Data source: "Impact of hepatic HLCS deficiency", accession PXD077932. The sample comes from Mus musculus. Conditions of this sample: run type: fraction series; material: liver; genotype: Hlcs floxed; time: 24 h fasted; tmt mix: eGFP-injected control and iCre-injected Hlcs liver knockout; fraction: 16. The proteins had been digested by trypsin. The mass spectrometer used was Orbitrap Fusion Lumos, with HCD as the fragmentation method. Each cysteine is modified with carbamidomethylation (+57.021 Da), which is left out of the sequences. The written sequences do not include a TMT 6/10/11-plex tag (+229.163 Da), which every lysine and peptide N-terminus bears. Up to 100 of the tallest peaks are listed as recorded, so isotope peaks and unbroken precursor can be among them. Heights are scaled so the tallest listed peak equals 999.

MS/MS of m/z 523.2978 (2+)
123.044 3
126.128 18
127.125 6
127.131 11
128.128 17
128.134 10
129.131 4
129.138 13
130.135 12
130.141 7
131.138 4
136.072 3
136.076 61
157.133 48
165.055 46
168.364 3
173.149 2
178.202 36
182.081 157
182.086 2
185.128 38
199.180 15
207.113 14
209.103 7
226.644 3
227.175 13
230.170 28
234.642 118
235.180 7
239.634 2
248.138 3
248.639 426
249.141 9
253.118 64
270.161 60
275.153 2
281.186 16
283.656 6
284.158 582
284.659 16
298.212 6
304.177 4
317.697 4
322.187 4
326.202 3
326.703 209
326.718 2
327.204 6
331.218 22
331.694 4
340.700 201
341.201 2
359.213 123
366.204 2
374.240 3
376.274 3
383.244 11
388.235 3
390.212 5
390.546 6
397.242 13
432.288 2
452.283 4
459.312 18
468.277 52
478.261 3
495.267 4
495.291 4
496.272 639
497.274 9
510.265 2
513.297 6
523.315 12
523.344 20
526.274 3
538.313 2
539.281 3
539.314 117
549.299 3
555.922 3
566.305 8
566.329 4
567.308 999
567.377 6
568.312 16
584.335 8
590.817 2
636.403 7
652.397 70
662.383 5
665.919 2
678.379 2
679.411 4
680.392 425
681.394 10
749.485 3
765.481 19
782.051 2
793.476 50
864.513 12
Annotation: 182.08 is y1 +Y | 253.12 is y2 +A | 366.20 is y3 +L | 359.21 is b1 +E | 496.27 is b2 +H | 567.31 is b3 +A | 680.39 is b4 +L | 340.70 is b4(2+) | 793.48 is b5 +L | 397.24 is b5(2+) | 864.51 is b6 +A | 478.26 is b2-H2O | 549.30 is b3-H2O | 662.38 is b4-H2O | 331.69 is b4-H2O(2+) | 388.24 is b5-H2O(2+) | 331.22 is a1 | 468.28 is a2 | 539.31 is a3 | 652.40 is a4 | 765.48 is a5 | 157.13 is internal-AL-CO | 185.13 is internal-AL | 199.18 is internal-LL-CO | 209.10 is internal-HA | 227.18 is internal-LL | 298.21 is internal-ALL | 322.19 is internal-HAL | 136.08 is Imm-Y | 230.17 is cleaved tag | 126.13 is reporter ion | 127.13 is reporter ion | 127.13 is reporter ion | 128.13 is reporter ion | 128.13 is reporter ion | 129.13 is reporter ion | 129.14 is reporter ion | 130.14 is reporter ion | 130.14 is reporter ion | 131.14 is reporter ion | 341.20 is b4(2+) M+1 | 497.27 is b2 M+1 | 568.31 is b3 M+1 | 681.39 is b4 M+1
Peptide call: EHALLAY
Confidence in the match: confident, 99%
Modifications: only the fixed ones | Elemental formula: C46[13C]4H77N10[15N]O13 | Calculated monoisotopic mass: 1044.5807 Da | Precursor error: +0.3 ppm | Bond coverage: 6 of 6